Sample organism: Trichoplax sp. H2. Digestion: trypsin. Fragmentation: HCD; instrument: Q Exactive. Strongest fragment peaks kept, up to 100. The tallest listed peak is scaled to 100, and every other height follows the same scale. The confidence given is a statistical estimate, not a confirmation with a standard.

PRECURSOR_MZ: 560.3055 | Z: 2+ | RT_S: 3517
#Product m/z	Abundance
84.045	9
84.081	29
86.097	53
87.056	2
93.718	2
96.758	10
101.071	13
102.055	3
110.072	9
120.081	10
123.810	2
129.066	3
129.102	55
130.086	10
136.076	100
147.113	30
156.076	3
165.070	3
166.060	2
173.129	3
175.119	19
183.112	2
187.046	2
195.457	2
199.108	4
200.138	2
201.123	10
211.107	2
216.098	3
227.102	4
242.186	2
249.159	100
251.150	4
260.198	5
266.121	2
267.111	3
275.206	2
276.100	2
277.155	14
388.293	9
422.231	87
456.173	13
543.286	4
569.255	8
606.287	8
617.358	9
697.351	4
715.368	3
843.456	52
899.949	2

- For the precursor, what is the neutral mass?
  Neutral mass: 1118.596 Da; formula: (m/z − 1.00728) × 2.

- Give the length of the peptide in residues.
  9 residues.

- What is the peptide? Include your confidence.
  YLPENDLKK
Est. probability: 95%
Competing matches: none

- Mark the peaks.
  - immonium E-H2O, 84.045
- immonium K-NH3, 84.081
- immonium L/I, 86.097
- immonium N, 87.056
- immonium E, 102.055
- y1-H2O, 129.102
- y1-NH3, 130.086
- immonium Y, 136.076
- y1, 147.113
- PE-CO internal, 199.108
- PE internal, 227.102
- LK internal, 242.186
- a2, 249.159
- y2, 275.206
- b2, 277.155
- y3, 388.293
- y7++, 422.231
- PEND internal, 456.173
- PENDL internal, 569.255
- y5, 617.358
- PENDLK internal, 697.351
- y7, 843.456